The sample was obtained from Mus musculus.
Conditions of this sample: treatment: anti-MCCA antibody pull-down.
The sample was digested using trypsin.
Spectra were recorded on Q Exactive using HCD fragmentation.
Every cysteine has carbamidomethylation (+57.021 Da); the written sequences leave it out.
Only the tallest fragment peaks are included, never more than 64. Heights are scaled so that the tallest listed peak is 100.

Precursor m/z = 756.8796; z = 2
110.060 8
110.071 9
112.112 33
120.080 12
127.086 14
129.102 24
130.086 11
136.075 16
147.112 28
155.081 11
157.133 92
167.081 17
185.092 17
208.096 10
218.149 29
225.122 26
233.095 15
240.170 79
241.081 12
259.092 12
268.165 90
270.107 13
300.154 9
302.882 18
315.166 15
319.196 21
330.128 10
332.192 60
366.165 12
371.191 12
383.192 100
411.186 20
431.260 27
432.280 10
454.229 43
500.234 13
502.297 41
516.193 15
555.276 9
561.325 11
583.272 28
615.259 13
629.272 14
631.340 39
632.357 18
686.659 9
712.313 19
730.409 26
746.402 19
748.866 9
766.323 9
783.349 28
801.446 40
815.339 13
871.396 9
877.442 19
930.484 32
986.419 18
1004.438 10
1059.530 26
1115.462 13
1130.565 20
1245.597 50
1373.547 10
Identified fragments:
147.11: y1
218.15: y2
332.19: y3
431.26: y4
502.30: y5
631.34: y6
730.41: y7
801.45: y8
930.48: y9
1059.53: y10
1130.57: y11
1245.60: y12
268.17: b2
383.19: b3
454.23: b4
583.27: b5
712.31: b6
783.35: b7
129.10: y1-H2O
130.09: y1-NH3
315.17: y3-NH3
366.17: b3-NH3
766.32: b7-NH3
112.11: a1
240.17: a2
555.28: a5
241.08: internal-EE-H2O
259.09: internal-EE
300.15: internal-EAV
330.13: internal-AEE
371.19: internal-AVEA
Top hit: [Delta:H(2)C(2)]-LQDAEEAVEAVNAK
Estimated probability: 90%
Also possible: none
Modified residues: an acetaldehyde adduct on the N-terminus; Calculated mass: 1511.7468 Da; Mass error: -1.4 ppm; Matched intensity: 64%; Cleavages seen: 12 of 13; Residues whose order the peaks leave open: L1-Q2